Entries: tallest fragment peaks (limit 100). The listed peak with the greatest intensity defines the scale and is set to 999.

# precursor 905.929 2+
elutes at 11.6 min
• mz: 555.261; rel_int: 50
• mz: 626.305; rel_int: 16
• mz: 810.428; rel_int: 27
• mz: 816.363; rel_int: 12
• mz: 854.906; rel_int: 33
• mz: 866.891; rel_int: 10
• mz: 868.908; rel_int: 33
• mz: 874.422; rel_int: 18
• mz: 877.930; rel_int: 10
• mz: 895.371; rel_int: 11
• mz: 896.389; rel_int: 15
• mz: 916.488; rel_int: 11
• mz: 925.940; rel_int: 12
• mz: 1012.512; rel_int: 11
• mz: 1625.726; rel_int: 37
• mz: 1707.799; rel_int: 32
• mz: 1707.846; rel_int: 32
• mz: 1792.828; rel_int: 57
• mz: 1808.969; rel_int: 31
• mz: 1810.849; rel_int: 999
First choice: (cam)-KHEAFESDLAAHQDR
P(correct): 15%
Alternatives: K(cam)HEAFESDLAAHQDR [15%]
Same sequence; the site is what is uncertain.
Precursor neutral mass: 1809.843 Da
Matched peaks for the first candidate: y4 at 555.261, y5 at 626.305, y7 at 810.428, y14 at 1625.726, p at 1810.849

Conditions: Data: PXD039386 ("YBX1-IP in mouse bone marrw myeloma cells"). Taxonomy: Mus musculus. Experimental condition: material: bone marrow myeloma cells; treatment: immunoprecipitation with anti-YBX1 antibody; extract: YBX1 immunoprecipitate, in-gel trypsin digest. Enzymatic digestion was performed using trypsin. The mass spectrometer used was Q Exactive HF, with CID as the fragmentation method.